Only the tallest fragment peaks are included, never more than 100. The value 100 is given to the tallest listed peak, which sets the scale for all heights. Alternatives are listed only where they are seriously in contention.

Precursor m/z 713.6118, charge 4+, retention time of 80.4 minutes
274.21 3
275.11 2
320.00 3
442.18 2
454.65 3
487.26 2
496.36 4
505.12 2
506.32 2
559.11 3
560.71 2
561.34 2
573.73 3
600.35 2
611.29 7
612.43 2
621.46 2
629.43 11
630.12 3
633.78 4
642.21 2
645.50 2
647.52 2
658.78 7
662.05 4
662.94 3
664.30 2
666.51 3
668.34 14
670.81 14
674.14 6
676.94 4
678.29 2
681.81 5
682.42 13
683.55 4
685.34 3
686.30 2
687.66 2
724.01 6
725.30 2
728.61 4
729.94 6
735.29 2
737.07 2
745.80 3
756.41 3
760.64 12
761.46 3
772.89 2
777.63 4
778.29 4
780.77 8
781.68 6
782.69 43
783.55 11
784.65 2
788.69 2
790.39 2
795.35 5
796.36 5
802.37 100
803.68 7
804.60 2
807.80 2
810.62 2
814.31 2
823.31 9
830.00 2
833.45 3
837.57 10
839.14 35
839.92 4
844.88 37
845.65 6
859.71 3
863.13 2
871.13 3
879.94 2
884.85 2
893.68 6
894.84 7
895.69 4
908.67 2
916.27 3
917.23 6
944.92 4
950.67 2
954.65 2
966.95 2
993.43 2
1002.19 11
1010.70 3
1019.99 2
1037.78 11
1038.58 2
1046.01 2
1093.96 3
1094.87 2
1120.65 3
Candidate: DGFQGC[+57.0215]LAS[+27.9949]VDLNGRLPDLIADALHR (fairly confident, 85%)
PTMs: carbamidomethylation on C6 and formylation on S9
Theoretical neutral mass: 2850.4083 Da
Precursor mass error: +3.4 ppm
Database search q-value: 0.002
Measured neutral mass: 2850.418 Da
Order not shown by the fragments: D1-F3, C6-L7, S9-D11, L12-L16, P17-I20, A23-R26
Annotation:
320.00,b3
496.36,y4
505.12,b5
611.29,y5
612.43,y5 iso1
668.34,y18+++
682.42,y6
683.55,y6 iso1
778.29,b7
802.37,y22+++
837.57,y15++
839.14,y23-H2O+++ or y23-NH3+++
844.88,y23+++
1002.19,y18++
1037.78,y19++
1120.65,y10

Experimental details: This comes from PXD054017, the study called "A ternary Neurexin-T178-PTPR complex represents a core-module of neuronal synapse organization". Species listed for the study: Mus musculus and Rattus norvegicus. Recorded for this sample: material: brain membrane fraction; treatment: affinity purification with anti-NRX1-3; method: Orbitrap Elite, CID top10. Proteins were subjected to digestion with trypsin. Fragment ions were generated by CID. Fragment m/z values are accurate only to about 0.5.